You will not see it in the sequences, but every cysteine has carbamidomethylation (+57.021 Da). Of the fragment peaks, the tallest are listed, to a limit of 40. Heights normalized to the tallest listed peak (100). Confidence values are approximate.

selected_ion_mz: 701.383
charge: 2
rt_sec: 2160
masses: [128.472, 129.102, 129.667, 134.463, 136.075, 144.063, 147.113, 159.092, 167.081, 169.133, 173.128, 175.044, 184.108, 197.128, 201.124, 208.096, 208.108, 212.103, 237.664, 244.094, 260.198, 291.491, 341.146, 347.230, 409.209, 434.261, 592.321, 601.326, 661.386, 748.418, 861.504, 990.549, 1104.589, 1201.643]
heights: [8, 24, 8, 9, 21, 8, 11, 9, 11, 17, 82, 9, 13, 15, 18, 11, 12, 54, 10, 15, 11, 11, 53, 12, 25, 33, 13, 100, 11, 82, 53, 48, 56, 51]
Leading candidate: SIPNEISNLSSLK
Chance of being right: 0.99
Mods: none
Formula: C60H104N16O22
Matched intensity: 80%
Protein: Two component regulator three Y domain protein (Fjoh_0602, A5FMD2)
Protein positions: 307-319
Measured neutral mass: 1400.751 Da
Order not fixed by the main ion series: S1-I2, N8-L9
Interpreted peaks:
147.113,y1
260.198,y2
347.230,y3
434.261,y4
661.386,y6
748.418,y7
861.504,y8
990.549,y9
1104.589,y10
1201.643,y11
601.326,y11++
201.124,b2
129.102,y1-H2O
592.321,y11-H2O++
173.128,a2
184.108,internal-PN-CO
212.103,internal-PN
244.094,internal-NE
341.146,internal-PNE

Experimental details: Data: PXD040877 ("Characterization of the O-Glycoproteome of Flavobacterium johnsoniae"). organism=Flavobacterium johnsoniae UW101. Conditions of this sample: strain: UW101; extract: SDS-PAGE gel bands, trypsin digest. Protease: trypsin. The mass spectrometer was Orbitrap Fusion Lumos.